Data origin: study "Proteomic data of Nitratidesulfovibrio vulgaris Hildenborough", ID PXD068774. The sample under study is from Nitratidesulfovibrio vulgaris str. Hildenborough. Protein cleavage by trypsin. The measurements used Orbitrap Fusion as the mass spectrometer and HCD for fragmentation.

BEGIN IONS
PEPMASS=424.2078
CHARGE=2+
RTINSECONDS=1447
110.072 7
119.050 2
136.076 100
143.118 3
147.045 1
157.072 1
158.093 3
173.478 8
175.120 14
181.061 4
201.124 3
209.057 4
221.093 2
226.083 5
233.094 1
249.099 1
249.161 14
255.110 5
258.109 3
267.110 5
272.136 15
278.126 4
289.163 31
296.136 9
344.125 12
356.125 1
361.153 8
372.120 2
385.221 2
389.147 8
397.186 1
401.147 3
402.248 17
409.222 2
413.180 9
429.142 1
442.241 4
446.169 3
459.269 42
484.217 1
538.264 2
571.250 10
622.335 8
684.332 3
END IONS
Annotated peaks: y1+ +R = 175.120; y2+ +N = 289.163; y3+ +I = 402.248; y4+ +G = 459.269; y5+ +Y = 622.335; b2+ +[-17.0265]-QN = 226.083; b3+ +Y = 389.147; b4+ +G = 446.169; y1-NH3+ = 158.093; y2-NH3+ = 272.136; y3-NH3+ = 385.221; y4-NH3+ = 442.241; b2-NH3+ = 209.057; b3-NH3+ = 372.120; b4-NH3+ = 429.142; a3+ = 361.153; internal YG = 221.093; imm. Y = 136.076
Likeliest peptide: [-17.0265]-QNYGINR [99%]
Formula: C36H54N12O12; Monoisotopic mass: 846.3984 Da; Intensity explained: 70%; Backbone bonds with an ion: 5 of 6; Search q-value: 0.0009; From protein: sulfate adenylyltransferase (sat, Q72CI8); Organism: Nitratidesulfovibrio vulgaris; Order not shown by the fragments: Q1-N2